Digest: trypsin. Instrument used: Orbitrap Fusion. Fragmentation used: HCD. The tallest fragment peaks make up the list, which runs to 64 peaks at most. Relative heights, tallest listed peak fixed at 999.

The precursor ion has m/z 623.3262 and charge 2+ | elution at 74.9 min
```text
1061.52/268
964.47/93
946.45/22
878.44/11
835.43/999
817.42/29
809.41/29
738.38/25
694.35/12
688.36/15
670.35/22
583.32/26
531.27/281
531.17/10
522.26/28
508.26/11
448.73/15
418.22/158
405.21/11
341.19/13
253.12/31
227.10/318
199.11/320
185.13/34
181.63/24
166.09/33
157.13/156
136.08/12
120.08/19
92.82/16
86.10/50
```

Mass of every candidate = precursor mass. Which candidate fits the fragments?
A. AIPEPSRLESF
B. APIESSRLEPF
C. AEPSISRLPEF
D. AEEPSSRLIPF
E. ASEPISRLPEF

A: AIPEPSRLESF. Matched b and y ions by option: 9 for A, 4 for B, 1 for C, 1 for D and 1 for E.

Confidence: confident, 99%
Interpreted peaks: 835.43 = y7+, 199.11 = internal PE-CO, 227.10 = internal PE, 531.27 = y9++, 1061.52 = y9+, 418.22 = y7++, 157.13 = a2+, 964.47 = y8+, 86.10 = imm L/I, 185.13 = b2+, 166.09 = y1+, 253.12 = y2+, 817.42 = y7-H2O+, 522.26 = y9-H2O++, 583.32 = internal PSRLE, 738.38 = y6+, 946.45 = y8-H2O+, 670.35 = internal PSRLES, 120.08 = imm F, 341.19 = internal PSR